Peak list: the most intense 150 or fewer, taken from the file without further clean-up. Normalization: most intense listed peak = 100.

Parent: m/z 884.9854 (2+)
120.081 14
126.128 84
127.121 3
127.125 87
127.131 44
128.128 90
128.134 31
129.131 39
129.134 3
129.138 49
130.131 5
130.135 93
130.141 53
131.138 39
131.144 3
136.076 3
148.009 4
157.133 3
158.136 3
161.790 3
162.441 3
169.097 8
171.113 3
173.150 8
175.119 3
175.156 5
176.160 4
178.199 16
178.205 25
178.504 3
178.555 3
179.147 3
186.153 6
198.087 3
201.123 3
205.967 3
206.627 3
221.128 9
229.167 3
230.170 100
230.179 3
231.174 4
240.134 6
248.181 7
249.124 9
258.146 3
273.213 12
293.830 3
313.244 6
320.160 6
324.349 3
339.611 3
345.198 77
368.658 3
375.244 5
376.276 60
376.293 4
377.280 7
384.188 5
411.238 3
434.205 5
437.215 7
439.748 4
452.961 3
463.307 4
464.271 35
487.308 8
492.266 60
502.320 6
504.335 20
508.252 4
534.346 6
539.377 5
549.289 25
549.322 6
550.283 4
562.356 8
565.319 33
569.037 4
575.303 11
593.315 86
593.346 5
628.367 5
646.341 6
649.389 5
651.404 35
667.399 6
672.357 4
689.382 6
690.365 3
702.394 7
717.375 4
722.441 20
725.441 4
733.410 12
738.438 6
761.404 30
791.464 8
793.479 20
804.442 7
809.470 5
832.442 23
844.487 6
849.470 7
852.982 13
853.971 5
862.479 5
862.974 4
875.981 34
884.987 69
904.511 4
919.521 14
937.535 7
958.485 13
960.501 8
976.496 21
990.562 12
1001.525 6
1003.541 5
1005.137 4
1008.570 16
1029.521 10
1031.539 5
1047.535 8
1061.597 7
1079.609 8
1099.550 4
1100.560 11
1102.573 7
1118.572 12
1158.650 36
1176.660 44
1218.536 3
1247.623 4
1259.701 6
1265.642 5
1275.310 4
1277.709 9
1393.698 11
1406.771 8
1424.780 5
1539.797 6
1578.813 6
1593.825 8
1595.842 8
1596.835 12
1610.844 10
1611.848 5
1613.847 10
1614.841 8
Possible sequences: no confident match

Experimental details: The sample comes from Mus musculus. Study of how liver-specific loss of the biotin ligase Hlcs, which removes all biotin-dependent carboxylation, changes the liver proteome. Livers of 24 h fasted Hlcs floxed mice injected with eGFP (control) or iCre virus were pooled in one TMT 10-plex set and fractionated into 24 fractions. Experimental condition: run type: fraction series; material: liver; genotype: Hlcs floxed; time: 24 h fasted; tmt mix: eGFP-injected control and iCre-injected Hlcs liver knockout; fraction: 9. Proteins were digested with trypsin. Acquisition: HCD on Orbitrap Fusion Lumos.